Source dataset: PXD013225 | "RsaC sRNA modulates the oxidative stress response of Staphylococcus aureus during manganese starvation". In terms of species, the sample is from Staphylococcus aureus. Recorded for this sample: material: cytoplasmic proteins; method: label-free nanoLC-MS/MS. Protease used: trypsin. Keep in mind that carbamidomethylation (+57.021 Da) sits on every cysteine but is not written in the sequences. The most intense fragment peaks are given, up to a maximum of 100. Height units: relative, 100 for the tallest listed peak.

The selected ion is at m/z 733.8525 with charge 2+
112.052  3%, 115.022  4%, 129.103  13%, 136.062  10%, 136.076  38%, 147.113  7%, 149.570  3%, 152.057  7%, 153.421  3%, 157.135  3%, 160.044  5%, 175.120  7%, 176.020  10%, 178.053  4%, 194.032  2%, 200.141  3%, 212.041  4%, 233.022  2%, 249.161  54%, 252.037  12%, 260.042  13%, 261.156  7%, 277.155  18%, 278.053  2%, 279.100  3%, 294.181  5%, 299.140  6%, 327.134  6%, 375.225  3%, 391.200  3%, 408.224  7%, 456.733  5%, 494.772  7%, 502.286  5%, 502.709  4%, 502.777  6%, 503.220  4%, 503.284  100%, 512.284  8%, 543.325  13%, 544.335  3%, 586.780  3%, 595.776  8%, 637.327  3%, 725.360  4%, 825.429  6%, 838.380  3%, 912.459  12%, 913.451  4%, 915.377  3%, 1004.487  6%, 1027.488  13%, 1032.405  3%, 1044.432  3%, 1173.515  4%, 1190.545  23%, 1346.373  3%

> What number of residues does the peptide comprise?
The peptide has 12 residues.

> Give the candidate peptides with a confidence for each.
YIYDSGQQHVEK, firm, 99%

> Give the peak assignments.
| m/z | ion |
|---|---|
| 129.10 | y1-H2O |
| 136.08 | immonium Y |
| 147.11 | y1 |
| 249.16 | a2 |
| 277.16 | b2 |
| 375.23 | y3 |
| 456.73 | y8 2+ |
| 512.28 | y4 |
| 595.78 | y10 2+ |
| 825.43 | y7 |
| 912.46 | y8 |
| 1027.49 | y9 |
| 1190.55 | y10 |

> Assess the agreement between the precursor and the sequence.
Against the calculated m/z of 733.8492, the error is +4.6 ppm.

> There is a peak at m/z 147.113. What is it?
m/z 147.113 corresponds to y1, i.e. the last residue (K), charge 1+.

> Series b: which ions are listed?
b2.